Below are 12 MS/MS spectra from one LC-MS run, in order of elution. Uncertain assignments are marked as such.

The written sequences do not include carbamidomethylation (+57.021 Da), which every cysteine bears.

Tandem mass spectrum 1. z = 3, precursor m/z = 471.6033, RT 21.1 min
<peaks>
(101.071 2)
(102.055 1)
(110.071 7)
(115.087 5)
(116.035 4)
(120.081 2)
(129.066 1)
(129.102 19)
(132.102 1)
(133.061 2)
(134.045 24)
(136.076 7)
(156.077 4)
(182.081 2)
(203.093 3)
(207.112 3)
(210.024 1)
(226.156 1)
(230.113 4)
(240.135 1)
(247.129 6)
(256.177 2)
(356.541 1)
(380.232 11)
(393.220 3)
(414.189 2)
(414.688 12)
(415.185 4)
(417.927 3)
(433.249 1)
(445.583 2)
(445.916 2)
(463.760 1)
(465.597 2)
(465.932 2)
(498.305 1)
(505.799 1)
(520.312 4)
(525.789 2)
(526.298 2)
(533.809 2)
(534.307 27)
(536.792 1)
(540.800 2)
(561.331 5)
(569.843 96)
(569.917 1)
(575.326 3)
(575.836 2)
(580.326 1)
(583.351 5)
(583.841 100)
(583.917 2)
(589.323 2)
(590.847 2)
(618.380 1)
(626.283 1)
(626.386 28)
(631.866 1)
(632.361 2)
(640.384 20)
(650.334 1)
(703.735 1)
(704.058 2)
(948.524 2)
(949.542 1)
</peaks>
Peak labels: b11++ (583.841), y10-NH3++ (569.843), b10++ (534.307), y1 (134.045), b12++ (640.384), y2 (247.129), a3 (230.113), y1-H2O (116.035), b11-NH3++ (575.326), precursor-NH3+++ (465.932), b10-NH3++ (525.789), precursor-H2O+++ (465.597), a2 (101.071), E immonium (102.055), b2 (129.066), b9++ (505.799), b12-NH3++ (631.866)
ID: GAERKIRQAGVID, fairly confident, 90%
Elemental formula: C59H105N21O19; Taxon: Homo sapiens

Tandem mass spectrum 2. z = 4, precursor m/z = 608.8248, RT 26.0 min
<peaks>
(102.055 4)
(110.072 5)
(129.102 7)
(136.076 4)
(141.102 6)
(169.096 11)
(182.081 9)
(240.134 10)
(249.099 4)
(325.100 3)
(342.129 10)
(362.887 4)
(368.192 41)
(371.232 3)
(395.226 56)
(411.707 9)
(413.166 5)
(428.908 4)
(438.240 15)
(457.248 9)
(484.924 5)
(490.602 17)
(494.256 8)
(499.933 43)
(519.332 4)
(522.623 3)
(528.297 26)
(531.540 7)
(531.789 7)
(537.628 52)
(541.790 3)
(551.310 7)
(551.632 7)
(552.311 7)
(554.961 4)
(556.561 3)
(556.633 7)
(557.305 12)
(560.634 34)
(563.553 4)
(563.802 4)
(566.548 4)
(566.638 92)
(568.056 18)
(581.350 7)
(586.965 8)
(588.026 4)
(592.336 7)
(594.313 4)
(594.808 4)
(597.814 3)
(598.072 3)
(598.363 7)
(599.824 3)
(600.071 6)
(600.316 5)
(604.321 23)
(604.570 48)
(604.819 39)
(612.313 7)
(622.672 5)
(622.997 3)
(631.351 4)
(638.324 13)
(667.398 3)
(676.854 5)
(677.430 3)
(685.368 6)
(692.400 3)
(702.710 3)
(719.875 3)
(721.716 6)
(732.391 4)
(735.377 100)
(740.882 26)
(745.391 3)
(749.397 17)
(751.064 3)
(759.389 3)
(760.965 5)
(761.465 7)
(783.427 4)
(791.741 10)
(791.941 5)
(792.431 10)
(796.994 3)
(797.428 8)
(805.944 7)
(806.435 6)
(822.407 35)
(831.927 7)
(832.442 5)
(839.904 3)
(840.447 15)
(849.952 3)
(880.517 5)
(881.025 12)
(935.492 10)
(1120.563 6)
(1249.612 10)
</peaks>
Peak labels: y7 (735.377), b15+++ (566.638), b10+++ (395.226), b14+++ (537.628), precursor-NH3++++ (604.570), b13+++ (499.933), y7++ (368.192), precursor-NH3++++ M+1 (604.819), y8 (822.407), b13-NH3++ (740.882), precursor-H2O++++ (604.321), b13++ (749.397), b11+++ (438.240), b15-H2O++ (840.447), y6 (638.324), internal-PA (169.096), y9 (935.492), y12 (1249.612), y1 (182.081), y8++ (411.707), b12+++ (457.248), b14-NH3++ (797.428), b14++ (805.944), y17+++ (612.313), b5 (598.363), b10++ (592.336), b12++ (685.368), internal-PA-CO (141.102), y11 (1120.563), b12-NH3++ (676.854), b17+++ (622.672), Y immonium (136.076), E immonium (102.055), y21+++ (759.389), y16++ (839.904), b21+++ (751.064)
ID: RAKIERARSDEGQLSPATRGAY, confident, 99%
Elemental formula: C101H170N36O34; Taxon: Homo sapiens

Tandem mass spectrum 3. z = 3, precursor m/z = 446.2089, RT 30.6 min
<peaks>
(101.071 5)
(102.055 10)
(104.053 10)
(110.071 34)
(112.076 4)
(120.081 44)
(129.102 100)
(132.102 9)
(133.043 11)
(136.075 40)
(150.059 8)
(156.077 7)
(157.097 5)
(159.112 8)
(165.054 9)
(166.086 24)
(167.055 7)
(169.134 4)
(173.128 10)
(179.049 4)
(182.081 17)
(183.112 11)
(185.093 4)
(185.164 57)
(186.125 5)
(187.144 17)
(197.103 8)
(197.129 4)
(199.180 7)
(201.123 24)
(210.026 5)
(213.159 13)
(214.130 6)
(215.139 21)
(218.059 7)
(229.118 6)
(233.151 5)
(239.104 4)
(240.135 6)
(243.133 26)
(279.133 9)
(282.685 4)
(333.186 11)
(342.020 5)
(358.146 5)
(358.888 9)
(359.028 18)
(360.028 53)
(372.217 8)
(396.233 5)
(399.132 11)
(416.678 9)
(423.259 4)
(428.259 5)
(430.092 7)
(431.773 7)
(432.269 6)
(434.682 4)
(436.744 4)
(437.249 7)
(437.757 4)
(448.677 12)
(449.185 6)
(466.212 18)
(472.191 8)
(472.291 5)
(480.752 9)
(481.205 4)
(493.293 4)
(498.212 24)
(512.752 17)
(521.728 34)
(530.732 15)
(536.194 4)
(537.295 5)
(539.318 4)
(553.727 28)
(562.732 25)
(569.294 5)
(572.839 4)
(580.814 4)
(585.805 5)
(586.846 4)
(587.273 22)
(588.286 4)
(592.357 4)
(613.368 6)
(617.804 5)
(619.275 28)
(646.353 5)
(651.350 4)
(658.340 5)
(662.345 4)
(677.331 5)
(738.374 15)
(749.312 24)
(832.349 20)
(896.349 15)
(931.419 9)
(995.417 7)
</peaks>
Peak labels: a2 (185.164), Y immonium (136.075), H immonium (110.071), y10++ (619.275), y9-H2O++ (553.727), y9++ (562.732), y6 (749.312), y8++ (498.212), y10-CH4SO++ (587.273), y7-CH4SO (832.349), y8-CH4SO++ (466.212), y1 (182.081), y7 (896.349), y9-CH4SO++ (530.732), b2 (213.159), y7++ (448.677), C(cam) immonium (133.043), y3 (399.132), M immonium (104.053), E immonium (102.055), y7-CH4SO++ (416.678), y8-CH4SO (931.419), y8 (995.417), y4 (536.194), b4-H2O (423.259), y2 (239.104)
ID: VLEVM[Oxidation]GRHCGY, confident, 99%
Elemental formula: C56H89N17O17S2

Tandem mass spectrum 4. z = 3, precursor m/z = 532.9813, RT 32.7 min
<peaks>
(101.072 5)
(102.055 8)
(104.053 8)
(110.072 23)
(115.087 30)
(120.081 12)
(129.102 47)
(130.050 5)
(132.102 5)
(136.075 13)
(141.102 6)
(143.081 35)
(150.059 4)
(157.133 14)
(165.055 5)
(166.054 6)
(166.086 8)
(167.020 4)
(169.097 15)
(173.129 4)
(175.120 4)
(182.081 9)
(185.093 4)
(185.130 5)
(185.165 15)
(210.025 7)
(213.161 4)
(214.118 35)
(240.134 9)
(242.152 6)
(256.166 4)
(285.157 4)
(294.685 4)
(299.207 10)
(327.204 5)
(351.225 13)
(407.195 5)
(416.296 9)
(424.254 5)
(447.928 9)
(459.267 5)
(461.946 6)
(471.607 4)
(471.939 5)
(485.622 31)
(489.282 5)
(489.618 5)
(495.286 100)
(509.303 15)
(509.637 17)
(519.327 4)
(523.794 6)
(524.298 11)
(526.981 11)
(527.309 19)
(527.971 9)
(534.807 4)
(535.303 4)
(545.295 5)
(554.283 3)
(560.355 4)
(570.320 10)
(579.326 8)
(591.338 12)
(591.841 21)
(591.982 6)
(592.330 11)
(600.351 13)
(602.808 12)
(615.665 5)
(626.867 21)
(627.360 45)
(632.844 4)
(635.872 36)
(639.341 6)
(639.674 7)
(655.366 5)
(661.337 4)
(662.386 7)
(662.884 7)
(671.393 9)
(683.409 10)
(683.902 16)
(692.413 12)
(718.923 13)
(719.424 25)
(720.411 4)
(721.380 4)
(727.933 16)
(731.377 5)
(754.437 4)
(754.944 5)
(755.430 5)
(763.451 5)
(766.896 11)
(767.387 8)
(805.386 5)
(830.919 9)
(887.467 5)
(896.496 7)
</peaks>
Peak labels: y11-NH3++ (627.360), y11++ (635.872), b3 (214.118), b2 (143.081), y13+++ (485.622), a2 (115.087), y13-NH3++ (719.424), y10-NH3++ (591.841), y11-H2O++ (626.867), precursor-NH3+++ (527.309), y14+++ M+1 (509.637), y12-NH3++ (683.902), y13++ (727.933), y14+++ (509.303), y13-H2O++ (718.923), y10++ (600.351), y5++ (351.225), y12++ (692.413), precursor-H2O+++ (526.981), y12-H2O++ (683.409), a4 (299.207), y3 (416.296), E immonium (102.055), b10 (896.496), y12+++ (461.946), internal-IAG (242.152), y14++ (763.451), b4 (327.204), y1 (132.102), y14-NH3++ (754.944), b13++ (655.366), internal-AAI (256.166), y14-H2O++ (754.437)
ID: AAAIAGAVRDREKRL, confident, 99%
Elemental formula: C67H121N25O20; Taxon: Homo sapiens

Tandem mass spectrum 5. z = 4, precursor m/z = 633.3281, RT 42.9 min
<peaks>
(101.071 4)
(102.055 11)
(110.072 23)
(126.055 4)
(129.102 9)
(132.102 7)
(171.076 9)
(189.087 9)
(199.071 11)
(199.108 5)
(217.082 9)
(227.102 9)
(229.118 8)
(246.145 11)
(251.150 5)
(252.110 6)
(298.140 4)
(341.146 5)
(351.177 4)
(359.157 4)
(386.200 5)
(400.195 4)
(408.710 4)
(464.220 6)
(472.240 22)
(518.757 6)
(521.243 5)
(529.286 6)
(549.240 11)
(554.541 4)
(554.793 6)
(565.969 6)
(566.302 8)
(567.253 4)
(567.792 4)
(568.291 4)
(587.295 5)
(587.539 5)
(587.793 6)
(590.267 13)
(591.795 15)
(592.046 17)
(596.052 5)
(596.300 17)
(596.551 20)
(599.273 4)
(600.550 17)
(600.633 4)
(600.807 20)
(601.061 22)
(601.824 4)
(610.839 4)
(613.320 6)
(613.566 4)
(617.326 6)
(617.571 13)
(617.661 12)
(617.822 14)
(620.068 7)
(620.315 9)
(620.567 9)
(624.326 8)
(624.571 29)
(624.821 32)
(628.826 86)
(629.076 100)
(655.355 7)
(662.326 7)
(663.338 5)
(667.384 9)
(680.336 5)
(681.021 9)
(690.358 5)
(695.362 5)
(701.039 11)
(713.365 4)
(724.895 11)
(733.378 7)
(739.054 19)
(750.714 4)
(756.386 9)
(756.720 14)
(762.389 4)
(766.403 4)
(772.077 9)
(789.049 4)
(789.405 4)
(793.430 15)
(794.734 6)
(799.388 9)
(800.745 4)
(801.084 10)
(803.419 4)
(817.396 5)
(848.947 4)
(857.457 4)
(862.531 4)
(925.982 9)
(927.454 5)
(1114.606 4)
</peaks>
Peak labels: precursor-NH3++++ (629.076), precursor-H2O++++ (628.826), H immonium (110.072), y4 (472.240), y18+++ (739.054), y13++ (793.430), b10-H2O++ (590.267), y15+++ (617.661), b2-H2O (199.071), y17+++ (701.039), a1 (102.055), y12++ (724.895), b5-H2O (549.240), y2 (246.145), y20+++ (801.084), y19+++ (772.077), y11++ (667.384), a2 (189.087), internal-PE (227.102), b7-H2O (799.388), y15++ (925.982), b2 (217.082), y2-NH3 (229.118), y16+++ (655.355), y1 (132.102), b6-H2O (662.326), b8-H2O++ (464.220), y13+++ (529.286), y18++++ M+1 (554.793), internal-NH (252.110), internal-PEN (341.146), b6 (680.336), b7 (817.396), internal-HI (251.150), internal-PE-CO (199.108), b3-H2O (298.140), y10++ (610.839), b5 (567.253), b19+++ (762.389), y18++++ (554.541), b14+++ (568.291), y14-NH3++ (848.947), a7 (789.405), b7-H2O++ (400.195), b10++ (599.273), y14++ (857.457), internal-VNH (351.177), Q immonium (101.071)
ID: ESVNHIHQHDIVHRDLKPENL, confident, 99%
Elemental formula: C109H172N36O34; Taxon: Homo sapiens

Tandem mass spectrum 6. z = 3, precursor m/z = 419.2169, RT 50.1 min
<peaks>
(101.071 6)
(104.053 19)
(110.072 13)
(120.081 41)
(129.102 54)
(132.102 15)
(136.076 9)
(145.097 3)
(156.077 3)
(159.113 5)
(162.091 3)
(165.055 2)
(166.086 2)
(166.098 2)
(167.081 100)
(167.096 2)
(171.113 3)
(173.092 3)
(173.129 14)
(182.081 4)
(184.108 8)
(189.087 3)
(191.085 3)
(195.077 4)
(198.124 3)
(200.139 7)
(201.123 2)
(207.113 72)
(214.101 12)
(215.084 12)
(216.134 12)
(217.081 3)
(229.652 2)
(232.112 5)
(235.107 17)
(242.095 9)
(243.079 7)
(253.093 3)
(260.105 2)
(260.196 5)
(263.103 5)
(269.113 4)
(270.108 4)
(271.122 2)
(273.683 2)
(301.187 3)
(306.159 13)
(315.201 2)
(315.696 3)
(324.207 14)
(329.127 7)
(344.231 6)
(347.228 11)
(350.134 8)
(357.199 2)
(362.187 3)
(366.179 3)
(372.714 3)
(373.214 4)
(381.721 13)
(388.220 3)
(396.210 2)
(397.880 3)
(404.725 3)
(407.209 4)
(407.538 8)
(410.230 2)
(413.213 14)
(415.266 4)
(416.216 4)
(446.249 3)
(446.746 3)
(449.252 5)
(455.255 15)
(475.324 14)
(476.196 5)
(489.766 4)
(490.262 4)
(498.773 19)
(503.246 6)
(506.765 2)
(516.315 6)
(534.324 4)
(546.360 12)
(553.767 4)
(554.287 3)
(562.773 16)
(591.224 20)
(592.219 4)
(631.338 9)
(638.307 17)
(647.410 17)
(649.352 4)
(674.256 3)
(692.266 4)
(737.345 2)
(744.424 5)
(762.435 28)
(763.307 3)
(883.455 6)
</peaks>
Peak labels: internal-SF-CO (207.113), F immonium (120.081), y7 (762.435), b5-H2O (591.224), y9++ (498.773), M immonium (104.053), internal-SF (235.107), y6 (647.410), b10++ (562.773), y1 (132.102), y8++ (455.255), precursor-H2O+++ (413.213), y4 (475.324), y6++ (324.207), y7++ (381.721), y5 (546.360), internal-KS (216.134), y3 (347.228), b2-H2O (242.095), internal-SFD (350.134), internal-AK (200.139), b3-H2O (329.127), b2-NH3 (243.079), a1 (101.071), internal-KSK (344.231), b4-H2O (476.196), y2 (260.196), a2 (232.112), internal-FD (263.103), y7-H2O (744.424), internal-AKSK (415.266), b6-H2O (692.266), b10-H2O++ (553.767), y9-NH3++ (490.262), y9-H2O++ (489.766), internal-DTAK (416.216), y8-H2O++ (446.249), y6-NH3++ (315.696), b7-H2O (763.307), internal-TAK (301.187), internal-KS-H2O (198.124), y8-NH3++ (446.746), internal-DT (217.081), internal-TAKS (388.220), y7-H2O++ (372.714), internal-TA-CO (145.097), internal-DT-CO (189.087), internal-TA (173.092), b2 (260.105), y5++ (273.683), y6-H2O++ (315.201), y4-NH3++ (229.652)
ID: QMSFDTAKSKL, confident, 99%
Elemental formula: C54H90N14O18S; Taxon: Homo sapiens

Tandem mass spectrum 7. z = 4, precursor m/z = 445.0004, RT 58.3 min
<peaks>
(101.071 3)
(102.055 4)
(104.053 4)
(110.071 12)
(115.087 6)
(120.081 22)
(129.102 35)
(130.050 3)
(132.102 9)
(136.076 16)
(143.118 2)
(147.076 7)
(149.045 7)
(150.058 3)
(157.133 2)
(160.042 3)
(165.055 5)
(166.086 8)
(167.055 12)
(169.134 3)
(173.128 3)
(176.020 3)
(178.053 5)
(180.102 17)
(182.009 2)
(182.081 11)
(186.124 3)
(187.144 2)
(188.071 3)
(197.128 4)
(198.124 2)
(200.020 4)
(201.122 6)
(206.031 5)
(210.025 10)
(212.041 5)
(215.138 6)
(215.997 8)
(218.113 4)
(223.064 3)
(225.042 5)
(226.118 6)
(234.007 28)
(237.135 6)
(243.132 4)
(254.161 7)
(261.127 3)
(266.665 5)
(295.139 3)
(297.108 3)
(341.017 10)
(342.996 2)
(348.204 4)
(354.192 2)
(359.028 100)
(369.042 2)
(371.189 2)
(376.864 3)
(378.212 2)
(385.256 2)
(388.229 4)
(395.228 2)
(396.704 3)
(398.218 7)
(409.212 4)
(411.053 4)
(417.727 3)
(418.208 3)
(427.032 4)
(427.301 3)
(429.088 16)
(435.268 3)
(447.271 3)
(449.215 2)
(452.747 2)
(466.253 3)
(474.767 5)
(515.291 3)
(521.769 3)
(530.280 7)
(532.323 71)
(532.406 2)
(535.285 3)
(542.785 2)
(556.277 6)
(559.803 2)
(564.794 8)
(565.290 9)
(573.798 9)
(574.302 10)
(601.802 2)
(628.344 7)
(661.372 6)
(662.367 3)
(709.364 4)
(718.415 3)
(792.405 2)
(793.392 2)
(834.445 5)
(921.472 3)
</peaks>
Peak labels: y4 (532.323), F immonium (120.081), Y immonium (136.076), b10++ M+1 (574.302), b10-NH3++ (565.290), b10++ (573.798), b10-H2O++ (564.794), y1 (166.086), b9++ (530.280), y4++ (266.665), b7 (834.445), b7-NH3++ (409.212), b7++ (417.727), b8++ (466.253), Q immonium (101.071), b9-NH3++ (521.769), b2 (186.124), y4-NH3 (515.291), y3 (435.268)
ID: KGKKDNYPQSVPRLF, confident, 99%
Elemental formula: C81H129N23O22; Taxon: Homo sapiens

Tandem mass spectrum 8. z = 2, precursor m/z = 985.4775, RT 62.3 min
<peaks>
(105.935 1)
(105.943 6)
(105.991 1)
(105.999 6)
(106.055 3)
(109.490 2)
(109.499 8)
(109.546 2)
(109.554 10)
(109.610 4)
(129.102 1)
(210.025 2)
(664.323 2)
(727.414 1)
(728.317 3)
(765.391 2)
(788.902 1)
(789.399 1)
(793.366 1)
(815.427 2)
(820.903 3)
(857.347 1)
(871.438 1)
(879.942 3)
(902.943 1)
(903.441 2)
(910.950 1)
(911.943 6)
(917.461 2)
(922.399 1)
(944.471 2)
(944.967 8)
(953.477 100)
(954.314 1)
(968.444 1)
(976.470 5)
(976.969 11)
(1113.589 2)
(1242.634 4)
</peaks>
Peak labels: precursor-CH4SO++ (953.477), precursor-NH3++ (976.969), precursor-H2O++ (976.470), b10 (1242.634), y5 (728.317), y12++ (820.903), b9 (1113.589), b12++ (765.391), y5-CH4SO (664.323), b14++ M+1 (903.441), b14++ (902.943), b6 (727.414), y12-CH4SO++ M+1 (789.399), y12-CH4SO++ (788.902), y6-CH4SO (793.366)
ID: LSELQRKEEEMRQM[Oxidation]F, leaning, 80% / LSELQRKEEEM[Oxidation]RQMF, doubtful, 10%
The site of the modification is ambiguous.
Taxon: Homo sapiens

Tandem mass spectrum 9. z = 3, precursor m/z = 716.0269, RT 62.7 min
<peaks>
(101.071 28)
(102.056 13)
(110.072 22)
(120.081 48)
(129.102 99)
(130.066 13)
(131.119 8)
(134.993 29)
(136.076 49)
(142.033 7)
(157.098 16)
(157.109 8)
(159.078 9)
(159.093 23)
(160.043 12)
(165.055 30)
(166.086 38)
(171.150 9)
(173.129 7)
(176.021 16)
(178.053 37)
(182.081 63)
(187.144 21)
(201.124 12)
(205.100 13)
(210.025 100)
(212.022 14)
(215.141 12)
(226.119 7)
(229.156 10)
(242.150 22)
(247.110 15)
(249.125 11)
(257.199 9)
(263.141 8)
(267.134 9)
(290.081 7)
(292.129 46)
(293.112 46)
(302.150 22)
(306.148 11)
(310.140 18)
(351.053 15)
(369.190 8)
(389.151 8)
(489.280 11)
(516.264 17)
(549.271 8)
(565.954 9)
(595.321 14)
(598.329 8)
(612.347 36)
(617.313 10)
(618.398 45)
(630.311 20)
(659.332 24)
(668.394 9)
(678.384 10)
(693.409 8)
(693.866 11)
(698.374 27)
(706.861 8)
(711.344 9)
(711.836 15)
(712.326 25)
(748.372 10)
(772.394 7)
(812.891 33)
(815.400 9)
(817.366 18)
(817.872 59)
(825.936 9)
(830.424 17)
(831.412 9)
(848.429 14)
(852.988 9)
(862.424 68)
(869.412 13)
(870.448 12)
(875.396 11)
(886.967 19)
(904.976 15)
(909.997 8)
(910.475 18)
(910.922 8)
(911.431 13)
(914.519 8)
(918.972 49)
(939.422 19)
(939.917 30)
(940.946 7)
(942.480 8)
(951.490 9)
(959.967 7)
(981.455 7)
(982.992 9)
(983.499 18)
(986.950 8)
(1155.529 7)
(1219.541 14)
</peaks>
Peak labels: b2++ (129.102), b14++ (862.424), y1 (182.081), b15++ (918.972), Y immonium (136.076), F immonium (120.081), y2-NH3 (293.112), y2-H2O (292.129), b5 (618.398), b13++ (812.891), Q immonium (101.071), y2 (310.140), b16++ M+1 (983.499), E immonium (102.056), b12++ (748.372), b16++ (982.992), b2 (257.199), internal-CEV (389.151), y9 (1155.529)
ID: KKTFLPEM[Oxidation]SEKCEVLQY, confident, 99%
Elemental formula: C95H152N22O30S2; Taxon: Homo sapiens

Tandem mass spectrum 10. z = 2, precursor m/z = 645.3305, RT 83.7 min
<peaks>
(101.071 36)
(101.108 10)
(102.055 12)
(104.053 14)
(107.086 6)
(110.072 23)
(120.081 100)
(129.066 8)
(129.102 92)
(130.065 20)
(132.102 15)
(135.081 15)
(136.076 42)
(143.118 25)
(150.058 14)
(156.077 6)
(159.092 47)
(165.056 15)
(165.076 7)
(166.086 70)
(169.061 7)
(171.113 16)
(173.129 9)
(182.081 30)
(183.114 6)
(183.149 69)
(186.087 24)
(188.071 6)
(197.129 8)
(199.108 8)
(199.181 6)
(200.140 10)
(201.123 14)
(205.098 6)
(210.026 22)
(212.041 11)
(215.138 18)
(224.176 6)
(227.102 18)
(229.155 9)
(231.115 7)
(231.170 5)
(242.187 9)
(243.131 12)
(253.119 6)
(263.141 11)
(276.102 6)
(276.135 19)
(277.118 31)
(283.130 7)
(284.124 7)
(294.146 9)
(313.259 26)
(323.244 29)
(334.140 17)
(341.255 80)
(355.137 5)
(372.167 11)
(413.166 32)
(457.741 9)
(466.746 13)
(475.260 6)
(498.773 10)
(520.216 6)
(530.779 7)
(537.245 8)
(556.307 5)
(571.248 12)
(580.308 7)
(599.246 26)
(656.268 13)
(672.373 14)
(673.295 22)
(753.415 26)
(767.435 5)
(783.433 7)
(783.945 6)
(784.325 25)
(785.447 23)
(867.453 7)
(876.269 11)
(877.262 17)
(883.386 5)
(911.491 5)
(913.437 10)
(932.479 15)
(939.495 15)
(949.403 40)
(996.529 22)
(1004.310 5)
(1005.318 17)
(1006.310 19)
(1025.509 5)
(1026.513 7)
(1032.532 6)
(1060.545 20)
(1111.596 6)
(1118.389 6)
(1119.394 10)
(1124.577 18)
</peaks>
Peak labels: F immonium (120.081), b3 (341.255), y1 (166.086), W immonium (159.092), y8 (949.403), Q immonium (101.071), internal-PEGE (413.166), y2-NH3 (277.118), b3-H2O (323.244), b7 (753.415), a3 (313.259), internal-PEGEW (599.246), y2-H2O (276.135), b10 (1124.577), y3-NH3 (334.140), b8 (939.495), internal-PEGEWG (656.268), E immonium (102.055), internal-WGQ (372.167), a1 (101.108), y2 (294.146), b2 (242.187), y4 (537.245), internal-PEG (284.124), b2-H2O (224.176), y4-NH3 (520.216)
ID: KIVPEGEWGQF, confident, 99%
Elemental formula: C61H88N14O17; Taxon: Homo sapiens

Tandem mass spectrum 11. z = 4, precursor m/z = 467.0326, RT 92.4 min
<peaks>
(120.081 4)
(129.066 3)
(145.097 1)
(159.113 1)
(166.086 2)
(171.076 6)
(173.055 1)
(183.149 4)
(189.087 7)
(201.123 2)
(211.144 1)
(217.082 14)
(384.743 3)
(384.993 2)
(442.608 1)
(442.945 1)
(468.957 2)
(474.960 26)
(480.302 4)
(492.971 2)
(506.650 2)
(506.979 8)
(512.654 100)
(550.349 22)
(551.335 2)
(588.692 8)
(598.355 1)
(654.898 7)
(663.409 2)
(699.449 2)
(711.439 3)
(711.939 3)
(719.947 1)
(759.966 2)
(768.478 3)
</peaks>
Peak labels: y13+++ (512.654), y14+++ (550.349), b2 (217.082), y15+++ (588.692), y11-NH3++ (654.898), a2 (189.087), y12+++ (480.302), internal-IP-CO (183.149), y12-NH3++ M+1 (711.939), y12-NH3++ (711.439), y13++ (768.478), y13++++ (384.743), internal-IS (201.123), y11++ (663.409), y13++++ M+1 (384.993), y13-NH3++ (759.966), y6 (699.449), internal-IP (211.144), y11+++ M+1 (442.945), y11+++ (442.608), y12++ (719.947)
ID: TDIPISNIRRVIAQRL, fairly confident, 90%
Elemental formula: C81H145N27O23; Taxon: Homo sapiens

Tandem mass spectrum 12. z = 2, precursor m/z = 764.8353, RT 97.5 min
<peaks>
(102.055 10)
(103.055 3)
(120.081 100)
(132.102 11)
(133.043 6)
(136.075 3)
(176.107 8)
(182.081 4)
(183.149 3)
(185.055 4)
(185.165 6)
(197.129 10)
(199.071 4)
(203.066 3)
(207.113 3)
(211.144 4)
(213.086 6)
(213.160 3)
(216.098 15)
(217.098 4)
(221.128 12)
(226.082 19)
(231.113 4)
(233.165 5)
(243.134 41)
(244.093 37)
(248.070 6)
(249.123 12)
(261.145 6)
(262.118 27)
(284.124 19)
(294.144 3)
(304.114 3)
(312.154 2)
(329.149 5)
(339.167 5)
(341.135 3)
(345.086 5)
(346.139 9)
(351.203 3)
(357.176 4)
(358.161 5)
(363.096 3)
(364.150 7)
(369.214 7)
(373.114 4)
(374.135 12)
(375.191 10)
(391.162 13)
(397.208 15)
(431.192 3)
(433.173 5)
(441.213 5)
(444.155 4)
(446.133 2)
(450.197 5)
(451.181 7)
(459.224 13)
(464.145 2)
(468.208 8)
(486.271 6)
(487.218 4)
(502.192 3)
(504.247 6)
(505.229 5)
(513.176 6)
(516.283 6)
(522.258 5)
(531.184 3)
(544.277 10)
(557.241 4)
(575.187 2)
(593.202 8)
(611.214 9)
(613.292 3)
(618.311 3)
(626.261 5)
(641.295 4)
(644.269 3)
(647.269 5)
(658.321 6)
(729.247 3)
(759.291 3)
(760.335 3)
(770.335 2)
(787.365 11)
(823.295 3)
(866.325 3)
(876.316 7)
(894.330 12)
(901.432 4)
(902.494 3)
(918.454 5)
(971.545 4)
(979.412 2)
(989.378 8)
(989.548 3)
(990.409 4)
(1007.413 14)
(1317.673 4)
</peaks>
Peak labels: F immonium (120.081), y2-H2O (243.134), internal-NE (244.093), internal-FN (262.118), internal-NE-H2O (226.082), internal-PDA (284.124), internal-NE-CO (216.098), internal-PDAL (397.208), b9 (1007.413), internal-FNE (391.162), b8 (894.330), a2 (221.128), b2 (249.123), y1 (132.102), E immonium (102.055), y3 (375.191), internal-PDALF (544.277), b5 (611.214), b3-H2O (346.139), b5-H2O (593.202), b4 (451.181), b3 (364.150), b8-H2O (876.316), y2 (261.145), internal-SC (248.070), y4-H2O (504.247), internal-PD (213.086), internal-PDALFN (658.321), C(cam) immonium (133.043), b4-H2O (433.173), internal-DSC-H2O (345.086), y4 (522.258), y8 (918.454), y3-NH3 (358.161), y4-NH3 (505.229), internal-CPDA (444.155), y8-NH3 (901.432), y3-H2O (357.176), b2-H2O (231.113), internal-DS-H2O (185.055), b7 (823.295), internal-DS (203.066), y5-NH3 (618.311), internal-DSC (363.096), internal-TDS (304.114), internal-TDSC (464.145)
ID: FTDSCPDALFNEL, confident, 99%
Elemental formula: C67H97N15O24S; Taxon: Homo sapiens

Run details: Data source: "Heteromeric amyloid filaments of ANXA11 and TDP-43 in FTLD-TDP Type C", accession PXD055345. Sample origin: Homo sapiens. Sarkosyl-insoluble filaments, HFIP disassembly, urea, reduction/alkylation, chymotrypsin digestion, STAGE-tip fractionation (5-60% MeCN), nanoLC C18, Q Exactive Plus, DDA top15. The sample: material: prefrontal cortex, sarkosyl-insoluble filament extract; clinical group: FTLD-TDP type C; extract: sarkosyl-insoluble, chymotrypsin digest; fraction: 3. The sample was digested using chymotrypsin. Which instrument and fragmentation? Q Exactive Plus and HCD.